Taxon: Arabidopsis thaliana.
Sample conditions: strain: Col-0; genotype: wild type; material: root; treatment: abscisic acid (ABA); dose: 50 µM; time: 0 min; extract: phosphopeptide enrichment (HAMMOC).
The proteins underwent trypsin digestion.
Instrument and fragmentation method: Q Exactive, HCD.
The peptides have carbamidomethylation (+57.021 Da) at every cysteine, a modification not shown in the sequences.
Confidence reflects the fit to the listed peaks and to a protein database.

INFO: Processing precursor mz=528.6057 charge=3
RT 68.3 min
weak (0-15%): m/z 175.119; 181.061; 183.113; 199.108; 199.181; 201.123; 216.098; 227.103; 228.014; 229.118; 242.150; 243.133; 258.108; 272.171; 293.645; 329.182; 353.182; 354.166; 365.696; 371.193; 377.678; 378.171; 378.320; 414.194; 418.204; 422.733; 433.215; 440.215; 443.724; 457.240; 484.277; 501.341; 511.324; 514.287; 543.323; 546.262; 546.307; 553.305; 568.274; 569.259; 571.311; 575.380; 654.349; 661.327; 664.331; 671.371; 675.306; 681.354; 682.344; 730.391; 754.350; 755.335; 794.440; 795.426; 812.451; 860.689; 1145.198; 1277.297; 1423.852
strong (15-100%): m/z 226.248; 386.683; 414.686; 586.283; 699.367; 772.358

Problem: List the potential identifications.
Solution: SQLQELIPEQQDR [almost certain]

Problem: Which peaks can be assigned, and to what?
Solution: 175.119 (y1+) | 199.108 (int(PE-CO)) | 216.098 (b2+) | 227.103 (int(PE)) | 242.150 (int(QL)) | 243.133 (int(EL)) | 258.108 (int(QE)) | 329.182 (b3+) | 353.182 (int(LQE-H2O)) | 371.193 (int(LQE)) | 377.678 (y6-H2O++) | 378.171 (y6-NH3++) | 386.683 (y6++) | 418.204 (y3+) | 440.215 (b4-NH3+) | 457.240 (b4+) | 484.277 (int(LQEL)) | 546.262 (y4+) | 568.274 (b5-H2O+) | 569.259 (b5-NH3+) | 586.283 (b5+) | 671.371 (a6+) | 675.306 (y5+) | 681.354 (b6-H2O+) | 682.344 (b6-NH3+) | 699.367 (b6+) | 754.350 (y6-H2O+) | 755.335 (y6-NH3+) | 772.358 (y6+) | 794.440 (b7-H2O+) | 795.426 (b7-NH3+) | 812.451 (b7+)

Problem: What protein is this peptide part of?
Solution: Citrate synthase 4, mitochondrial (CSY4, P20115), residues 43 to 55 (shared; other genes: 2).

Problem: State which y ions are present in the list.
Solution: y1, y3, y4, y5 and y6.

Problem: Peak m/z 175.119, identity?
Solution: The m/z 175.119 peak is y1+, meaning the last residue (R), charge 1+.

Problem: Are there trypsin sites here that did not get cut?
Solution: None present.